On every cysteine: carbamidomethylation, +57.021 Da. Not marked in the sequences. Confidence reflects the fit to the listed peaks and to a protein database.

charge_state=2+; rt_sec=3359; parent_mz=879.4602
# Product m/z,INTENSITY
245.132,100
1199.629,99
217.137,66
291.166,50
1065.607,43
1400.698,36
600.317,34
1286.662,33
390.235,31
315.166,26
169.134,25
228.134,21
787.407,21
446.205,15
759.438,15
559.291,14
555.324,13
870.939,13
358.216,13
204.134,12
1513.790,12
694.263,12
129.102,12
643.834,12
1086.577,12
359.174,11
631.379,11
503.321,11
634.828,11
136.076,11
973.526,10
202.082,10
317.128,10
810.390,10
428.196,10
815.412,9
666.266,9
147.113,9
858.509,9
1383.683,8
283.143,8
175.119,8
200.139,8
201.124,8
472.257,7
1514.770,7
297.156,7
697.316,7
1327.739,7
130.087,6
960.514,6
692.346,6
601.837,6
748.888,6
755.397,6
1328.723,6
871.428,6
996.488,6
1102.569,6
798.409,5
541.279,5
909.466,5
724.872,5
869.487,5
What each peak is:
y1	147.113
y2	204.134
y3	291.166
y4	390.235
y5	503.321
y6	631.379
y7	759.438
y8	858.509
y9	973.526
y10	1102.569
y11	1199.629
y11(2+)	600.317
y12	1286.662
y12(2+)	643.834
y13	1400.698
y14	1513.790
b2	245.132
b3	358.216
b4	472.257
b5	559.291
y1-H2O	129.102
y1-NH3	130.087
y12-H2O(2+)	634.828
y13-NH3	1383.683
y13-NH3(2+)	692.346
y14-NH3(2+)	748.888
b5-H2O	541.279
a2	217.137
precursor-NH3(2+)	870.939
int IN-CO	200.139
int NS	202.082
int IN	228.134
int INS-H2O	297.156
int INS	315.166
int MIN	359.174
int MINS	446.205
int PEDVQQ	697.316
Match: IMINSPEDVQQIVSGK, 99%
Modifications: none
Theoretical neutral mass: 1756.9029 Da
Backbone bonds with an ion: 14 of 15
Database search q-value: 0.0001
Protein's organism: Psylliodes chrysocephalus
Measured neutral mass: 1756.906 Da

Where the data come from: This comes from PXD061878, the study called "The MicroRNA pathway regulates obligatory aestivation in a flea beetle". The sample was taken from Psylliodes chrysocephalus. The peptides come from proteins digested with trypsin. Measured on Q Exactive (HCD).